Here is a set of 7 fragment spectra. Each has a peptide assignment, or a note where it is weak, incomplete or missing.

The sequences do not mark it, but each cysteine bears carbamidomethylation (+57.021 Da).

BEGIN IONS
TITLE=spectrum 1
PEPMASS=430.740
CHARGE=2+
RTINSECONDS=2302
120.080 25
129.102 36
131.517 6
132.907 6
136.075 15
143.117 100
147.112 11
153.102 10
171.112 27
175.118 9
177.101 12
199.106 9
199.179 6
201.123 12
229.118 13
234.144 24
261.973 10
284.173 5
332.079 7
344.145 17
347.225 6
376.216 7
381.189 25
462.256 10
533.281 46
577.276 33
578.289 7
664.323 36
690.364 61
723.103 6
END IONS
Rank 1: GLLDDISK
Match probability: 95%
Runners-up: nothing close
Share of listed intensity explained: 60% | Backbone bonds with an ion: 6 of 7 | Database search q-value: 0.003 | Source protein: Protein BFR2 (aatf-1, Q9GUM5) | Observed mass: 859.465 Da | Order not fixed by the main ion series: G1-L2
Marked peaks: 143.117 a(2); 690.364 y(6); 129.102 y(1)-H2O; 577.276 y(5); 171.112 b(2); 234.144 y(2); 344.145 int LDD; 229.118 int LD; 201.123 int IS; 147.112 y(1); 462.256 y(4); 153.102 b(2)-H2O; 347.225 y(3)

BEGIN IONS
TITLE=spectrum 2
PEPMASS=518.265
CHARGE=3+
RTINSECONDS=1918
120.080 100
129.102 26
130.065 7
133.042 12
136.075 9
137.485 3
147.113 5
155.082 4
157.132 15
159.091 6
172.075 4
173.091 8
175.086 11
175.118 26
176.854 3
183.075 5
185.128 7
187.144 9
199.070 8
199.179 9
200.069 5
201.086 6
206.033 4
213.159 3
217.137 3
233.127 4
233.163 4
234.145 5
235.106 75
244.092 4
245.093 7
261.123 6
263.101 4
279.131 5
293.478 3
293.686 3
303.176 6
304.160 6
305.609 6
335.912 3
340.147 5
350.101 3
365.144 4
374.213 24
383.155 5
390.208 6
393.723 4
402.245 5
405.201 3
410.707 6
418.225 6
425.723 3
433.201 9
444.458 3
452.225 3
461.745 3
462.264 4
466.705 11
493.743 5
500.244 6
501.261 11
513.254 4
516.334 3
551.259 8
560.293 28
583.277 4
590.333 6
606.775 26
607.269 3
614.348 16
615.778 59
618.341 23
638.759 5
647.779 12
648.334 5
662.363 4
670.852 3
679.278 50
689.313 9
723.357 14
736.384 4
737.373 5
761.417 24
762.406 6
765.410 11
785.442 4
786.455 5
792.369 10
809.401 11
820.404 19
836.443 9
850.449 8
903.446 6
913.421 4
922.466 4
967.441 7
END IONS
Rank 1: GTDKVIFICENTR
Match probability: 65%
Runners-up: something unlisted, 35%
Observed mass: 1551.773 Da
Marked peaks: 120.080 imm(F); 679.278 y(5); 175.118 y(1); 761.417 b(7); 614.348 b(6); 133.042 imm(C(cam)); 501.261 b(5); 792.369 y(6); 390.208 y(3); 340.147 y(5)^2

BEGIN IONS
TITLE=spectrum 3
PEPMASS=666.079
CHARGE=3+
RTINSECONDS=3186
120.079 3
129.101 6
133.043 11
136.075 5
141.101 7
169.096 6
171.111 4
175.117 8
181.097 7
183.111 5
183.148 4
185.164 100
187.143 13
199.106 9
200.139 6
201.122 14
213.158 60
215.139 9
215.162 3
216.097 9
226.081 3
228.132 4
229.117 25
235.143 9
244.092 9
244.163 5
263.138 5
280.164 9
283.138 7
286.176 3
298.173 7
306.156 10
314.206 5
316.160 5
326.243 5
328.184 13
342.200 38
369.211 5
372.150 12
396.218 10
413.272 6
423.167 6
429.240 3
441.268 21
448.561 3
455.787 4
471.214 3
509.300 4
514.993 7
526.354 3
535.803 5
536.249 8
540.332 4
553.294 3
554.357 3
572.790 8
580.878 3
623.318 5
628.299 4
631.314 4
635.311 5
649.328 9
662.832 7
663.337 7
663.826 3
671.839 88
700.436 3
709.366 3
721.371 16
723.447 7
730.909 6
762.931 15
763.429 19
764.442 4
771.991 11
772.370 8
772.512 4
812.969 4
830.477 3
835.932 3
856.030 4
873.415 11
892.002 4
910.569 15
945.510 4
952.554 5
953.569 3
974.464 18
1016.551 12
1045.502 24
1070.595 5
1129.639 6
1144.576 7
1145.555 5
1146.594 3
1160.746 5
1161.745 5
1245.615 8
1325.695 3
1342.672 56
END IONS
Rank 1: not identified
Observed mass: 1995.215 Da

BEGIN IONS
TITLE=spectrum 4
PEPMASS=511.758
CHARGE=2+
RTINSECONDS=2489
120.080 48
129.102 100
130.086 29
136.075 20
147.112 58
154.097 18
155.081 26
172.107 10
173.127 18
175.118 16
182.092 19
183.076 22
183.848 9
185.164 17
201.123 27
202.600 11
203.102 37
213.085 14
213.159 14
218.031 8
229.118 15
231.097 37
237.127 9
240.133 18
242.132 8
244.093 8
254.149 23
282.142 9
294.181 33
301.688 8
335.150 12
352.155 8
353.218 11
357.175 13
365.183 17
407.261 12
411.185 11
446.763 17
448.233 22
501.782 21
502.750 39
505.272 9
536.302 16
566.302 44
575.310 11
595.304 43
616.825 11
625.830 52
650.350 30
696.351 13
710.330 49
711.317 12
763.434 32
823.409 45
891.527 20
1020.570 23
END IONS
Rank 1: QALDFLCR
Match probability: 95%
Runners-up: nothing close
Share of listed intensity explained: 26% | Backbone bonds with an ion: 6 of 7 | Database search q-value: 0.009 | Source protein: Origin recognition complex subunit 1 (orc-1, Q9XX17) | Observed mass: 1021.501 Da | Order not fixed by the main ion series: Q1-A2
Marked peaks: 710.330 y(5); 120.080 imm(F); 823.409 y(6); 595.304 y(4); 502.750 precursor-H2O^2; 448.233 y(3); 183.076 b(2)-NH3; 182.092 b(2)-H2O; 175.118 y(1); 335.150 y(2); 411.185 b(4)-NH3; 172.107 a(2)

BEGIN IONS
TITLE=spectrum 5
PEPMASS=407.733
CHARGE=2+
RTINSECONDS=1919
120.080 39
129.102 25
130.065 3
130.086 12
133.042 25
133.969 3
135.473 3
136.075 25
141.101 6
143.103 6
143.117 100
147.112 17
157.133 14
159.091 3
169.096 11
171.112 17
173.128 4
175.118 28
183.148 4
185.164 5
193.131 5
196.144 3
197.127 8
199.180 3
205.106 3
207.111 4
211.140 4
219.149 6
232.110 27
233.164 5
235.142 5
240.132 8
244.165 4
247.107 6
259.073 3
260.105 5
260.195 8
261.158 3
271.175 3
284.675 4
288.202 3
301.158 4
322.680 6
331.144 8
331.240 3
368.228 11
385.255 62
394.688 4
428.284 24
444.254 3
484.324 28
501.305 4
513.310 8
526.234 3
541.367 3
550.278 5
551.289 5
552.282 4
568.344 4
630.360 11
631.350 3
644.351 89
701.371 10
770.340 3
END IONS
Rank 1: IGMQPIR
Match probability: 40%
Runners-up: IGMPQIR, 25%; something unlisted, 35%
Observed mass: 813.451 Da
Marked peaks for the leading candidate: 143.117 a(2); 644.351 y(5); 385.255 y(3); 175.118 y(1); 232.110 int MQ-CO; 171.112 b(2); 368.228 y(3)-NH3; 701.371 y(6); 513.310 y(4); 322.680 y(5)^2; 260.105 int MQ; 288.202 y(2); 271.175 y(2)-NH3

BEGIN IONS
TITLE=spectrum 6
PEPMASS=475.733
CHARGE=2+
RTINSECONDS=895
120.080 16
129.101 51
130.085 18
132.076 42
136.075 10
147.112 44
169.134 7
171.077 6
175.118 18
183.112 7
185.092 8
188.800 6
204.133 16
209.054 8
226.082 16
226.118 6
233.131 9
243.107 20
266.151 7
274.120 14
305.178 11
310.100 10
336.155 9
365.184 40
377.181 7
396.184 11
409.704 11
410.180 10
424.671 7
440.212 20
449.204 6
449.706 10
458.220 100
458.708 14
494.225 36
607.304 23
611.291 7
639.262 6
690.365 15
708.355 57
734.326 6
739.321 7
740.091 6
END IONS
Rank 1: NQTIESMK
Match probability: 95%
Runners-up: nothing close
Share of listed intensity explained: 44% | Backbone bonds with an ion: 5 of 7 | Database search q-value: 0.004 | Source protein: CAP-G condensin subunit (capg-2, Q20818) | Observed mass: 949.451 Da | Order not fixed by the main ion series: N1-Q2, S6-M7
Marked peaks: 708.355 y(6); 129.101 y(1)-H2O; 147.112 y(1); 365.184 y(3); 494.225 y(4); 607.304 y(5); 440.212 b(4)-NH3; 243.107 b(2); 130.085 y(1)-NH3; 226.082 b(2)-NH3; 409.704 y(7)-H2O^2

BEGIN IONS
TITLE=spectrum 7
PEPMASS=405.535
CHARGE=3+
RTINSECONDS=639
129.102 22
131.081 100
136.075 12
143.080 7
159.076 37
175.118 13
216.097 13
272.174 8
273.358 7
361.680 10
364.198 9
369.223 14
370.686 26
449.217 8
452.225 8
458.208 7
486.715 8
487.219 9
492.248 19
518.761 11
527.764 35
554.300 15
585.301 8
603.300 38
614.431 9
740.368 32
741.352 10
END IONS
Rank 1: unassigned
Observed mass: 1213.583 Da

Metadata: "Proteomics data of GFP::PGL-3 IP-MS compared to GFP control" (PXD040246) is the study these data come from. Organism of origin: Caenorhabditis elegans. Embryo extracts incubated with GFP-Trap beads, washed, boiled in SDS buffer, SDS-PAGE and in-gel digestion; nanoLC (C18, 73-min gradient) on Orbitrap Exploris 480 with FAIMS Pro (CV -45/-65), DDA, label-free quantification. Experimental condition: material: embryos; treatment: heat stress (26 °C); extract: GFP-Trap immunoprecipitation. The proteins underwent trypsin digestion. Instrument: Orbitrap Exploris 480, HCD.